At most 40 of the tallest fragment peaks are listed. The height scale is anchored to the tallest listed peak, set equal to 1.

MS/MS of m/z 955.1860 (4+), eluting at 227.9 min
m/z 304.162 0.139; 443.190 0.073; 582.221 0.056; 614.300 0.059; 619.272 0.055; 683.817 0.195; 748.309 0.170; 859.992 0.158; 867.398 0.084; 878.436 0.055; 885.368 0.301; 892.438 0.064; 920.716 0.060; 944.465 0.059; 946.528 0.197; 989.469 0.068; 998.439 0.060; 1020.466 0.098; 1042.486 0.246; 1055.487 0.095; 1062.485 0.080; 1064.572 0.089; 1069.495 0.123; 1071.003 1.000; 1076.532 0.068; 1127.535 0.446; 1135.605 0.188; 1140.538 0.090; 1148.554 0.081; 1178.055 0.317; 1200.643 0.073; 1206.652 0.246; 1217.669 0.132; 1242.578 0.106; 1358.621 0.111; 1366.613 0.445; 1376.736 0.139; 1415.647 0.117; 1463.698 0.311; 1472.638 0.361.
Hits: {"LGGQNSGFLDDDDETLGGFIERDPEAAIHEAEDER": "90%"}
PTMs: none | Elemental formula: C160H241N45O64 | Calculated mass: 3816.6987 Da | Precursor error: +4.2 ppm | Intensity explained: 64% | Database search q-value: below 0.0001 | Protein match: Putative IWS1 transcription factor (BN1205_068470, A0A125YLX8) | Order not shown by the fragments: L1-G7, F8-L9, G18-D23, P24-E25, A31-D33, E34-R35
Assigned peaks: y2+ = 304.162, y7++ = 443.190, b7+ = 614.300, y5+ = 619.272, y12++ = 683.817, y6+ = 748.309, y7+ = 885.368, b10+ = 989.469, y8+ = 998.439, y18++ = 1042.486, y19-NH3++ = 1062.485, y9+ = 1069.495, y19++ = 1071.003, y20++ = 1127.535, y10+ = 1140.538, y21++ = 1178.055, y22++ = 1242.578, y12+ = 1366.613, y26++ = 1472.638

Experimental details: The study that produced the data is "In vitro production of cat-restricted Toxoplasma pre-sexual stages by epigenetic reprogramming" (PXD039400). The study covers Homo sapiens and Toxoplasma gondii RH. Conditions of this sample: strain: RH AP2XII-1 mAID / AP2XI-2 mAID; material: infected human foreskin fibroblast cells; genotype: AP2XII-1 and AP2XI-2 conditional double knockdown (auxin-inducible degron); treatment: indole-3-acetic acid (AP2 depletion); time: 48 h; medium: DMEM with 10% fetal bovine serum. Protein cleavage by trypsin. Tandem mass spectra were obtained on Q Exactive HF.